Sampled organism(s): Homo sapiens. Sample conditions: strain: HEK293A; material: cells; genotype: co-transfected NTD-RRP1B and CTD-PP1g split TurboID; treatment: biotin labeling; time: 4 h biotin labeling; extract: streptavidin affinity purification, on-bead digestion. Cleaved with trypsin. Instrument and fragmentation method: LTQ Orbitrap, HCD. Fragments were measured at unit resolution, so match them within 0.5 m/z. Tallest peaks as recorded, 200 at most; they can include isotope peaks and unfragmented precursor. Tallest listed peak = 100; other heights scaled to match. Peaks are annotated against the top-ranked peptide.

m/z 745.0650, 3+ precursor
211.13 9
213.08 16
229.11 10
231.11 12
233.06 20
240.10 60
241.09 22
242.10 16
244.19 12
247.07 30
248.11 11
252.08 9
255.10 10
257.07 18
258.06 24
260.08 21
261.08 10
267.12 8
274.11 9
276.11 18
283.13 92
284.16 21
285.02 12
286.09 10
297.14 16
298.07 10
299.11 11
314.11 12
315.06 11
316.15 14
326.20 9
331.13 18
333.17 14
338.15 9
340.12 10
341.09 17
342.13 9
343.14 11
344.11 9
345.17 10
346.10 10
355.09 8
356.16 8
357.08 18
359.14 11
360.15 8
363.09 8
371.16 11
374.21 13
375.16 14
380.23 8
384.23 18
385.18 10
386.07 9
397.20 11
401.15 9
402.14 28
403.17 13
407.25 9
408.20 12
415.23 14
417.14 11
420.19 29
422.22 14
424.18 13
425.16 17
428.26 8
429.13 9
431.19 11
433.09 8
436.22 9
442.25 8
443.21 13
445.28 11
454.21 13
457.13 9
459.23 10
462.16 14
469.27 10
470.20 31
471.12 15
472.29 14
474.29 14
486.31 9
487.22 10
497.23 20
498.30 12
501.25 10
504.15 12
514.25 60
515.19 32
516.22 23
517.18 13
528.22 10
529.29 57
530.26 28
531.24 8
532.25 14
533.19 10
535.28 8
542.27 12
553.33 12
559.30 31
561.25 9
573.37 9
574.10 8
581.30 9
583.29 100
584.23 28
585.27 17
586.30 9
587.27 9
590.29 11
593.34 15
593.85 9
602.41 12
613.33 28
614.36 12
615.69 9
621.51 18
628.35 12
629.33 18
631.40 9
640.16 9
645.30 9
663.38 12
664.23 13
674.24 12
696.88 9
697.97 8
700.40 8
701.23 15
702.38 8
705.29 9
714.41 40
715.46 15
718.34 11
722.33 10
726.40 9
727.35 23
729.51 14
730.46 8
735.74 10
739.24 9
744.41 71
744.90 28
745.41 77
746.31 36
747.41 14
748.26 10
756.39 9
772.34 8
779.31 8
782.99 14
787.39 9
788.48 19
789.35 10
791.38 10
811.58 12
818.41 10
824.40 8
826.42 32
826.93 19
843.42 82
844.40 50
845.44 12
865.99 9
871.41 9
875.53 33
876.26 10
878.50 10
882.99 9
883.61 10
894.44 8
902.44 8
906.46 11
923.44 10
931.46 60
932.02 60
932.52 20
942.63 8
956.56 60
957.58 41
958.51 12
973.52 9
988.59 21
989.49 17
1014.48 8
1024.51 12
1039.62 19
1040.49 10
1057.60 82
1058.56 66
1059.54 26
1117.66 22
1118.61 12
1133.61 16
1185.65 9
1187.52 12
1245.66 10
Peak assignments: 474.29 (y(4)); 602.41 (y(5)); 788.48 (y(7)); 875.53 (y(8)); 1117.66 (y(10)); 782.99 (y(14)++); 826.42 (y(15)++); 931.46 (y(17)++); 257.07 (b(3)); 469.27 (b(5)); 726.40 (b(8)); 714.41 (b(14)-H2O++); 988.59 (y(9) or b(10)); 1245.66 (y(11) or b(12)); 789.35 (y(7) isotope); 1118.61 (y(10) isotope)
ID: NAADPISGDFKEISSVKLVSR - high, 90%
PTMs: none | Elemental formula: C97H161N27O33 | Calculated monoisotopic mass: 2232.1750 Da | Mass error: -0.8 ppm | Share of listed intensity explained: 10% | Cleavages seen: 11 of 20 | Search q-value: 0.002 | From protein: Proliferation marker protein Ki-67 (MKI67, P46013) | Measured neutral mass: 2232.173 Da | Order not fixed by the main ion series: N1-A3, D9-K11, E12-I13, S15-V16, L18-R21